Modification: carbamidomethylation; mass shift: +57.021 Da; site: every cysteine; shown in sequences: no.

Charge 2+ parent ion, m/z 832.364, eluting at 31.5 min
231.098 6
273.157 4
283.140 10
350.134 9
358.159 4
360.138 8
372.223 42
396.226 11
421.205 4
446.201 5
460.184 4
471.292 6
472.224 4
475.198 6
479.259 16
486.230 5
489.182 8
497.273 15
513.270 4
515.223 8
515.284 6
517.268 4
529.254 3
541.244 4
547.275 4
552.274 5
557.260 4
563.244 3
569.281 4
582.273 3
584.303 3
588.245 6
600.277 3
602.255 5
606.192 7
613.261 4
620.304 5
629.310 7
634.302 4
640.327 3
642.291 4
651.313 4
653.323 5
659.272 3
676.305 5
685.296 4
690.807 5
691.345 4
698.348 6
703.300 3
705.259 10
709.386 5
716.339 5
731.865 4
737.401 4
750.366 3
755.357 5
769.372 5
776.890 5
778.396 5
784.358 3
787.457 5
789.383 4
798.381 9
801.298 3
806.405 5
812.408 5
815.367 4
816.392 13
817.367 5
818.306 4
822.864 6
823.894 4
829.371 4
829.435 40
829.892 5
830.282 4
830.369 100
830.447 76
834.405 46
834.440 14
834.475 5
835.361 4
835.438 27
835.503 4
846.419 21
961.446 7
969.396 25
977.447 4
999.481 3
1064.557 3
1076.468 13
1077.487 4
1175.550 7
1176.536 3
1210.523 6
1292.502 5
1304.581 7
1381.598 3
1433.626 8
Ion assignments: 372.223 (y3), 471.292 (y4), 846.419 (y7), 961.446 (y8), 1076.468 (y9), 1175.550 (y10), 1304.581 (y11), 1433.626 (y12), 231.098 (b2), 360.138 (b3), 489.182 (b4), 588.245 (b5), 818.306 (b7), 1292.502 (b11), 472.224 (y8-H2O^2)
Best candidate: TEEEVDDPMM[Oxidation]VPQK
Confidence in the match: possible
Also possible: TEEEVDDPM[Oxidation]MVPQK [possible]
Positional isomers that this scan does not fully resolve.
Precursor neutral mass: 1662.713 Da

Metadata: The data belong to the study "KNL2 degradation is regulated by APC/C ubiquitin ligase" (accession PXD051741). Species of origin: Arabidopsis thaliana. Sample conditions: extract: IgG bead affinity purification, in-gel tryptic digest. enzyme=trypsin. Mass spectrometer used: maXis.